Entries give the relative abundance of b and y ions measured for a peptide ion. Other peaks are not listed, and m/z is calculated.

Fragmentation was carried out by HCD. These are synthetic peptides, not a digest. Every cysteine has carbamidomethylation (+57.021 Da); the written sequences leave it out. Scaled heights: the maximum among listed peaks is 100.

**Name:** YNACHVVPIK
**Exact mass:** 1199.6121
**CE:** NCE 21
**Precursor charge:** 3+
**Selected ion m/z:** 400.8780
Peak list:
147.113;14 "y1"
260.197;2 "y2"
278.114;15 "b2"
323.624;3 "b5++"
346.726;9 "y6++"
349.151;1 "b3"
357.250;27 "y3"
373.158;2 "b6++"
422.692;3 "b7++"
426.742;13 "y7++"
456.318;10 "y4"
462.260;76 "y8++"
471.219;4 "b8++"
519.282;100 "y9++"
555.386;6 "y5"
646.240;2 "b5"
692.445;6 "y6"
745.309;1 "b6"
844.377;3 "b7"
852.476;2 "y7"

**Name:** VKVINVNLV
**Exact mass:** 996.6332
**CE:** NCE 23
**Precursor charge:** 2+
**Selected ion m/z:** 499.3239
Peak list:
118.086;44 "y1"
228.171;16 "b2"
231.170;29 "y2"
327.239;5 "b3"
345.213;11 "y3"
384.242;50 "b7++"
440.323;29 "b4"
440.784;23 "b8++"
444.282;4 "y4"
554.366;12 "b5"
558.325;11 "y5"
653.434;26 "b6"
767.477;100 "b7"
770.477;5 "y7"
880.561;70 "b8"
898.572;3 "y8"

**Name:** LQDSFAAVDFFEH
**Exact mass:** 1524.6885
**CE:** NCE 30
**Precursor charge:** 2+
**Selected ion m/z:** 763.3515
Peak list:
156.077;49 "y1"
242.150;100 "b2"
285.119;28 "y2"
357.177;49 "b3"
432.188;41 "y3"
444.209;15 "b4"
579.256;39 "y4"
591.277;15 "b5"
694.283;68 "y5"
793.352;46 "y6"
864.389;69 "y7"
935.426;86 "y8"
1082.494;32 "y9"
1169.526;30 "y10"
1284.553;81 "y11"

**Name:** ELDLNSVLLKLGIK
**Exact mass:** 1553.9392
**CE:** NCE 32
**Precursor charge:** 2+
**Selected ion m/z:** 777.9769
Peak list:
147.113;29 "y1"
243.134;15 "b2"
260.197;8 "y2"
317.218;28 "y3"
358.161;69 "b3"
430.302;42 "y4"
471.245;9 "b4"
485.837;5 "y9++"
542.858;13 "y10++"
558.397;44 "y5"
585.288;5 "b5"
599.400;23 "y11++"
656.914;35 "y12++"
671.481;42 "y6"
672.320;6 "b6"
713.456;11 "y13++"
771.388;8 "b7"
784.565;80 "y7"
883.634;45 "y8"
884.472;3 "b8"
970.666;85 "y9"
1084.709;100 "y10"
1197.793;21 "y11"
1238.735;7 "b11"
1295.757;14 "b12"
1312.820;33 "y12"
1408.841;2 "b13"

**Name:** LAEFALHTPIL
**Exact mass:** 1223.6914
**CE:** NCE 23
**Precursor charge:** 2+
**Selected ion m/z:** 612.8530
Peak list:
132.102;45 "y1"
185.128;100 "b2"
245.186;6 "y2"
314.171;51 "b3"
342.239;26 "y3"
442.237;13 "b8++"
443.286;16 "y4"
456.271;2 "y8++"
461.239;14 "b4"
490.764;48 "b9++"
520.792;19 "y9++"
532.277;15 "b5"
547.306;50 "b10++"
556.311;6 "y10++"
580.345;17 "y5"
645.361;6 "b6"
693.429;19 "y6"
764.466;31 "y7"
782.420;12 "b7"
883.467;37 "b8"
911.535;41 "y8"
980.520;11 "b9"
1040.578;47 "y9"
1093.604;45 "b10"
1111.615;19 "y10"

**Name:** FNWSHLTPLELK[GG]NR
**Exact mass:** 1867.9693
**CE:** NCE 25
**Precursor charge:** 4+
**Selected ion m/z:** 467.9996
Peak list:
175.119;10 "y1"
262.119;31 "b2"
266.154;9 "y3++"
289.162;66 "y2"
322.696;38 "y4++"
328.526;3 "y7+++"
336.648;3 "b5++"
387.217;5 "y5++"
393.190;2 "b6++"
443.714;17 "b7++"
448.198;3 "b3"
474.600;5 "y11+++"
531.300;100 "y3"
536.627;39 "y12+++"
542.809;11 "y8++"
548.782;15 "b9++"
574.641;20 "y13+++"
613.304;18 "b10++"
644.384;54 "y4"
667.881;3 "y10++"
672.289;4 "b5"
711.397;5 "y11++"
773.426;40 "y5"
785.373;5 "b6"
804.436;3 "y12++"
886.421;25 "b7"
983.563;5 "y7"
1096.557;7 "b9"
1225.600;8 "b10"

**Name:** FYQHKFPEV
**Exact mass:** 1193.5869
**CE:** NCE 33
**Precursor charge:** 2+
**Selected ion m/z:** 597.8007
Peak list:
118.086;11 "y1"
247.129;8 "y2"
311.139;24 "b2"
344.182;100 "y3"
378.706;10 "y6++"
426.214;5 "b6++"
439.198;14 "b3"
442.735;5 "y7++"
474.740;18 "b7++"
491.250;36 "y4"
524.267;63 "y8++"
539.261;15 "b8++"
576.257;21 "b4"
619.345;25 "y5"
704.352;53 "b5"
756.404;40 "y6"
851.420;58 "b6"
884.462;12 "y7"
1047.526;4 "y8"
1077.515;6 "b8"

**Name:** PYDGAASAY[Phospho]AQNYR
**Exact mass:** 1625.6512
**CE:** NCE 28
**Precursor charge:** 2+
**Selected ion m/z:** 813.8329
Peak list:
175.119;10 "y1"
261.123;28 "b2"
338.182;8 "y2"
376.150;50 "b3"
433.172;20 "b4"
452.225;10 "y3"
504.209;24 "b5"
575.246;25 "b6"
580.284;9 "y4"
651.321;19 "y5"
662.278;7 "b7"
733.315;2 "b8"
894.351;32 "y6"
965.388;45 "y7"
976.345;3 "b9"
1052.420;100 "y8"
1123.457;77 "y9"
1194.494;16 "y10"
1251.515;41 "y11"
1366.542;59 "y12"
1529.606;10 "y13"

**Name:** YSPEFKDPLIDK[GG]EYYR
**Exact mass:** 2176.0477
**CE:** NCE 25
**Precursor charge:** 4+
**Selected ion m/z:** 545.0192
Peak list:
175.119;3 "y1"
251.103;29 "b2"
338.182;5 "y2"
434.198;3 "b7++"
436.717;8 "y5++"
437.563;2 "y9+++"
494.230;6 "y6++"
501.246;17 "y3"
539.266;4 "b9++"
550.772;9 "y7++"
567.626;4 "y12+++"
610.640;2 "y13+++"
630.288;13 "y4"
642.991;100 "y14+++"
655.841;21 "y9++"
672.002;24 "y15+++"
713.354;3 "y10++"
777.402;2 "y11++"
850.936;6 "y12++"
872.426;3 "y5"
915.457;4 "y13++"
987.453;9 "y6"
1100.537;5 "y7"

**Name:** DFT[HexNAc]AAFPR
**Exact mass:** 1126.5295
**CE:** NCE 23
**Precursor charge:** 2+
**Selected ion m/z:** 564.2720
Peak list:
263.103;61 "b2"
272.172;41 "y2"
419.240;50 "y3"
490.277;70 "y4"
561.314;100 "y5"
865.441;15 "y6"

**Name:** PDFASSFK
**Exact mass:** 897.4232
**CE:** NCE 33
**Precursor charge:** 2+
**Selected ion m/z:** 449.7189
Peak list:
147.113;41 "y1"
213.087;83 "b2"
294.181;46 "y2"
360.155;21 "b3"
381.213;38 "y3"
431.193;9 "b4"
468.245;51 "y4"
518.225;3 "b5"
539.282;45 "y5"
605.257;2 "b6"
686.351;69 "y6"
801.378;100 "y7"